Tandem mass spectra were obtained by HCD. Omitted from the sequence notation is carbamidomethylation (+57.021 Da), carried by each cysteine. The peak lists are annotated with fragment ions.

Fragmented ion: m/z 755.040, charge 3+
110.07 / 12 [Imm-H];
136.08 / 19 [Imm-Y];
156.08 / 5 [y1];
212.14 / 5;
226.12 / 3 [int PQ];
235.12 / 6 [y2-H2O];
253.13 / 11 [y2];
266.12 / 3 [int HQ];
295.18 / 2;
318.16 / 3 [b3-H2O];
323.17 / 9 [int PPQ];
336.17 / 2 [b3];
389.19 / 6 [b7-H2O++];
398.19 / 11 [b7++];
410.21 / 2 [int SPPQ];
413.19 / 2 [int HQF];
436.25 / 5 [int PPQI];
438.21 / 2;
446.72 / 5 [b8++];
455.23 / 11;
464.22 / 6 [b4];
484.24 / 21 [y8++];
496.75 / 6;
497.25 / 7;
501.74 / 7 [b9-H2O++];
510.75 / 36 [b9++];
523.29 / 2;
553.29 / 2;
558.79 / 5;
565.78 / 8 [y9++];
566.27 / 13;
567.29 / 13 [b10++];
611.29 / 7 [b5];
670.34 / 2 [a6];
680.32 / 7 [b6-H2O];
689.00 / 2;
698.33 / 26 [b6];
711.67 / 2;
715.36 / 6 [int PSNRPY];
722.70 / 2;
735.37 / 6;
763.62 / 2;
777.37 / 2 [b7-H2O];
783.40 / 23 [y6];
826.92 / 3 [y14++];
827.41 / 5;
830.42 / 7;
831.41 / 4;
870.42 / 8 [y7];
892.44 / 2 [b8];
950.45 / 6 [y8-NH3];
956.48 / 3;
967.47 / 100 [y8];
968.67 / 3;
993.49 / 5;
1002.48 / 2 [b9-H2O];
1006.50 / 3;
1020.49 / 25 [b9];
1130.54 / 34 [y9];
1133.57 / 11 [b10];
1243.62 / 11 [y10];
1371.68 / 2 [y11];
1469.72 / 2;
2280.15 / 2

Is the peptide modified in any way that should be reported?
No, none.

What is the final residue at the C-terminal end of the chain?
Histidine (H).

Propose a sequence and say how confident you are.
PTHQFSPPQIYPSNRPYPH
Certainty: 99%